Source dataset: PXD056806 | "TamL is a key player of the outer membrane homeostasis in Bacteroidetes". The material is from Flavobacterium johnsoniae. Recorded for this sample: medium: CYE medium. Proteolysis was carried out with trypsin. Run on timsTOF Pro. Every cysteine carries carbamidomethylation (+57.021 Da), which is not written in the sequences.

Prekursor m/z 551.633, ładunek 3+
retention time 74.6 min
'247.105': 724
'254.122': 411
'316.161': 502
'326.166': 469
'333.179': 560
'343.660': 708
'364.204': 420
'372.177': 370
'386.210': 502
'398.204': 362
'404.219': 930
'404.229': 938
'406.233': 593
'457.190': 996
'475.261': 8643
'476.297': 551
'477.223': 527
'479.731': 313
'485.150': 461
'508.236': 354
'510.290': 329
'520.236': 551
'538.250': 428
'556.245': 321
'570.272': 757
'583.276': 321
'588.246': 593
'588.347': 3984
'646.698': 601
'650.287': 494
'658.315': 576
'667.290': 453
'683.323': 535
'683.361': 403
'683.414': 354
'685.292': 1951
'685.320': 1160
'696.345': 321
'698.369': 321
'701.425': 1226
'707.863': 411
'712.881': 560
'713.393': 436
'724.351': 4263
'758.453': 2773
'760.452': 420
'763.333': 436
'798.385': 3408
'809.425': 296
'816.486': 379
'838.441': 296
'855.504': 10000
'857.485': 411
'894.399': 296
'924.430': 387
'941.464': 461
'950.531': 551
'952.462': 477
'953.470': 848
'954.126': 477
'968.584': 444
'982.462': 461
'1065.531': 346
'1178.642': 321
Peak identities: 404.229 y4 | 475.261 y5 | 588.347 y6 | 701.425 y7 | 758.453 y8 | 855.504 y9 | 968.584 y10 | 712.881 y14^2+ | 326.166 b3 | 685.292 b6 | 798.385 b7 | 952.462 b9 | 1065.531 b10 | 1178.642 b11 | 316.161 y3-17 | 386.210 y4-18 | 683.414 y7-18 | 538.250 b5-18 | 667.290 b6-18 | 372.177 int(EEI) | 457.190 int(PTEE) | 570.272 int(PTEEI)
Best candidate: LDPTEEIPGLIAAGTR
Certainty: 99%
Molecular formula: C72H121N19O25
Monoisotopic mass: 1651.8781 Da
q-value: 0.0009
Protein match: TonB-linked outer membrane protein, SusC/RagA family (SAMN05444388_102376, A0A1M5J463)
Location: 254-269
Species: Flavobacterium johnsoniae
Neutral mass: 1651.877 Da
Termini: one end was not made by the enzyme